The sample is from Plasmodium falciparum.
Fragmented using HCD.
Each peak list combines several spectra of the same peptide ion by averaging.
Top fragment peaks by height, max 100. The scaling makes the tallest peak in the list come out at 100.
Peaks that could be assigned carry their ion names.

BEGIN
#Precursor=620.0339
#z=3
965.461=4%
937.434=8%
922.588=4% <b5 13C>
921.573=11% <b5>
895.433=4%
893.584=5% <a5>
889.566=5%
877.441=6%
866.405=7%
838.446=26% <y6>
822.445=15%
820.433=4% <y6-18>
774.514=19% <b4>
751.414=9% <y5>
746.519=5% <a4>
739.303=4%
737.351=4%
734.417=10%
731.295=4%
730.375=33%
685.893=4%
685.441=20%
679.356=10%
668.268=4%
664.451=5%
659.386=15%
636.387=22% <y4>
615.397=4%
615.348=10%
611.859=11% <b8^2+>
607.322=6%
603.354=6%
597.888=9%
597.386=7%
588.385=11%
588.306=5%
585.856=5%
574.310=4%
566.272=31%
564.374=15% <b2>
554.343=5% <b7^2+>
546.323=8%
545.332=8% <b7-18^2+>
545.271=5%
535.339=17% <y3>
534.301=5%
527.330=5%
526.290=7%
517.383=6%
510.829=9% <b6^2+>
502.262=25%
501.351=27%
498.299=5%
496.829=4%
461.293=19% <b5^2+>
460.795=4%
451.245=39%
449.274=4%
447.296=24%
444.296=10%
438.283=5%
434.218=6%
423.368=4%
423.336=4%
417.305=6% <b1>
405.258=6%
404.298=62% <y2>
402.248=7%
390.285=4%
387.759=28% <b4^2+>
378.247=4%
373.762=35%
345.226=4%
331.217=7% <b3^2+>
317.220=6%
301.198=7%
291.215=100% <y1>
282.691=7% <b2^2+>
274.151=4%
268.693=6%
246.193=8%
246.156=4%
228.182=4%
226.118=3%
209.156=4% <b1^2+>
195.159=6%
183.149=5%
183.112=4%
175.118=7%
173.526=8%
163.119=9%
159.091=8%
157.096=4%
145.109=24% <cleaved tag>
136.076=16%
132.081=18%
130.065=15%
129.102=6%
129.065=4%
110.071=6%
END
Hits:
1. (itraq4)-K(itraq4)FPLFVSDTMIK(itraq4): 99%
PTMs: an iTRAQ 4-plex tag on the N-terminus, an iTRAQ 4-plex tag on K1 and an iTRAQ 4-plex tag on K12; Formula: C80[13C]9H144N17[15N]3O20S; Theoretical neutral mass: 1857.0799 Da; Explained intensity: 39%; Bond coverage: 11 of 11; Order not fixed by the main ion series: none